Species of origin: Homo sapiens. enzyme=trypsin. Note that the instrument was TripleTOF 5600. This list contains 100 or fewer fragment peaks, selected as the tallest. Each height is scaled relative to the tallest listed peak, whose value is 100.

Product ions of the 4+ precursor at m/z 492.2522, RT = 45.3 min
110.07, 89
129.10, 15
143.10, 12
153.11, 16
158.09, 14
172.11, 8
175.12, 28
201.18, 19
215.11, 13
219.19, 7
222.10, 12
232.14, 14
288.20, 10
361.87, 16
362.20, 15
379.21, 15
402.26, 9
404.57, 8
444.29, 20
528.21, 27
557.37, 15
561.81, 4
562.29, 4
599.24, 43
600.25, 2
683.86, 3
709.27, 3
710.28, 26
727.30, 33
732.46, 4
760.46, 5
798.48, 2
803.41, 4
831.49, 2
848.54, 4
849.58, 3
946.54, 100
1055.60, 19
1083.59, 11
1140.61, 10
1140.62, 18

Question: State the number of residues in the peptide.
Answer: The peptide is 14 residues long.

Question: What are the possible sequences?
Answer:
1. [iTRAQ8plex]-RLWADHGVQAC[Methylthio]FGR (confident, 99%)

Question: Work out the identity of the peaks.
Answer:
| m/z | ion |
|---|---|
| 175.12 | y1 |
| 232.14 | y2 |
| 379.21 | y3 |
| 528.21 | y4 |
| 599.24 | y5 |
| 727.30 | y6 |
| 946.54 | b5 |
| 1083.59 | b6 |
| 361.87 | b6³⁺ |
| 1140.62 | b7 |
| 158.09 | y1-NH3 |
| 215.11 | y2-NH3 |
| 710.28 | y6-NH3 |
| 557.37 | b2-NH3 |
| 561.81 | b7-H2O²⁺ |
| 562.29 | b7-NH3²⁺ |
| 1055.60 | a6 |
| 110.07 | imm H |